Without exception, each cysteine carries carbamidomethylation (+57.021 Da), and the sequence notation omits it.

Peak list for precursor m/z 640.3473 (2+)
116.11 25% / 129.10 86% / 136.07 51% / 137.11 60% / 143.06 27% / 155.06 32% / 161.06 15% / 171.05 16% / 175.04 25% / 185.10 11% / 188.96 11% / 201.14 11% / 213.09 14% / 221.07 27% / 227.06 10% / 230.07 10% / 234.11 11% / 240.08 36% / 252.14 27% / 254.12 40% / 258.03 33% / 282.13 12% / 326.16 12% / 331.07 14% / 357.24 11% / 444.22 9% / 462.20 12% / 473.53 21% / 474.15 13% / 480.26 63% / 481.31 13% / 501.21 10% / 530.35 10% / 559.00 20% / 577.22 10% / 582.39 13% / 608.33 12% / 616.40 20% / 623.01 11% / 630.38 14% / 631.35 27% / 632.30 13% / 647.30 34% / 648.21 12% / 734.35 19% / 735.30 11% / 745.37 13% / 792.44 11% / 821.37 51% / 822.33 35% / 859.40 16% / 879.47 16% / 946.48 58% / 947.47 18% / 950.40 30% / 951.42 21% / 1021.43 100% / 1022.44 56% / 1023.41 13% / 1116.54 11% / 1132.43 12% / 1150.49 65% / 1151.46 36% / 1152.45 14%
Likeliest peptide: YGISNEK(+8)PEVK(+8) - secure, 99%
Calculated monoisotopic mass: 1278.6791 Da | Precursor error: +0.8 ppm | Matched intensity: 29% | Backbone bonds with an ion: 9 of 10 | Protein match: RNA polymerase II-associated factor 1 homolog (PAF1, Q8N7H5) | Location: 144-154 | Neutral mass: 1278.680 Da | Stretches of unproven order: P8-E9
Annotation: y1-H2O at 137.11 | y1 at 155.06 | b2 at 221.07 | y2 at 254.12 | y4-H2O at 462.20 | y4 at 480.26 | y4 isotope at 481.31 | y9++ at 530.35 | y10++ at 559.00 | y5 at 616.40 | parent-H2O++ at 631.35 | y6 at 745.37 | y7 at 859.40 | b8-H2O at 879.47 | y8 at 946.48 | y8 isotope at 947.47 | y10 at 1116.54

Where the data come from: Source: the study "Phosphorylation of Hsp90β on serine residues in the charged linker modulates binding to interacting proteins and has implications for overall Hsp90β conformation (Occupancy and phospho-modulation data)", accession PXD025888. The sample is from Homo sapiens. MS/MS acquired on Orbitrap Fusion. The fragment scans are low resolution (about ±0.5 m/z).